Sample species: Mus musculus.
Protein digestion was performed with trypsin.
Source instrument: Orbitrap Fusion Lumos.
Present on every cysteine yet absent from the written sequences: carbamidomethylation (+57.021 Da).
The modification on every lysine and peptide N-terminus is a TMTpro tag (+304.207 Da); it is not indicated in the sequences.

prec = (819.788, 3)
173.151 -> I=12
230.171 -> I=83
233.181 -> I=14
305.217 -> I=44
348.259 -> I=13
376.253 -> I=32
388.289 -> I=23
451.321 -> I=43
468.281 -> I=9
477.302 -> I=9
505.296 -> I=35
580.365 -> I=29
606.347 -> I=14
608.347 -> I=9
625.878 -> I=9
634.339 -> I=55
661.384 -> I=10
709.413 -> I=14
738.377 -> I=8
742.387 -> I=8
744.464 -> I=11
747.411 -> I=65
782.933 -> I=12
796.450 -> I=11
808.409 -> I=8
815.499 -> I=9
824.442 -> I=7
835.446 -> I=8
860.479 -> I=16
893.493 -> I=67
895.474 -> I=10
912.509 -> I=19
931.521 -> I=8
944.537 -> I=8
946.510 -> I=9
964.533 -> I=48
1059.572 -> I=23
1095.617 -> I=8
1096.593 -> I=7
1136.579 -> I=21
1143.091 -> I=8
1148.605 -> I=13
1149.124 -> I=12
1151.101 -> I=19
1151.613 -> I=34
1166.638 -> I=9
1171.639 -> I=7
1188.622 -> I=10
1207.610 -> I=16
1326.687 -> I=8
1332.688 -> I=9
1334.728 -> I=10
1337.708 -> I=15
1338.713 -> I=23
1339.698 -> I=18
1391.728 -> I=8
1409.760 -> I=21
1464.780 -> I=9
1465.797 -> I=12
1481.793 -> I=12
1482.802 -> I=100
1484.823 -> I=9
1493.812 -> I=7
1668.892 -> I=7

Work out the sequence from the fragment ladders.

A precursor at m/z 819.788 with charge 3+ means a neutral mass of 2456.342 Da.

In the y series, reading runs from the C-terminus and begins at water plus a proton (19.018):
y1 451.321: +432.303 = K(+304.21)
y2 580.365: +129.044 = E
y3 709.413: +129.048 = E
y4 796.450: +87.037 = S
y5 893.493: +97.043 = P
y6 964.533: +71.040 = A
y8 1136.579: +172.046 = tentatively D + G, order unknown
y9 1207.610: +71.031 = A
MH+ exceeds the last y ion by 1249.74, corresponding to residues left unassigned

In the b series, reading runs from the N-terminus and begins at a proton (1.007):
b1 376.253: +375.246 = A with the terminal +304.21
b2 505.296: +129.043 = E
b3 634.339: +129.043 = E
b? 1493.812: +859.473 = residues left unassigned

Joining the ladders at b 634.339 and y 1207.610: 616.41 = residues left unassigned

Result: AEE[616.41]A[172.046]APSEEK, incomplete where a mass is shown.

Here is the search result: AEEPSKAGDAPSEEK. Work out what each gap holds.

616.41: PSK[TMTpro], 616.387 by calculation
172.046: GD, 172.048 by calculation
The whole peptide comes to 2456.322 Da, against 2456.342 measured.

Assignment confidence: 0.99
Annotation: whole tag 305.217; a1 348.259; b1 376.253; y1 451.321; a2 477.302; b2 505.296; y2 580.365; a3 606.347; b3 634.339; b7++ 661.384; y3 709.413; b9++ 747.411; b10++ 782.933; y4 796.450; internal PSKAGD 860.479; y5 893.493; y12++ 912.509; y6-H2O 946.510; y6 964.533; y8 1136.579; y9 1207.610; b9 1493.812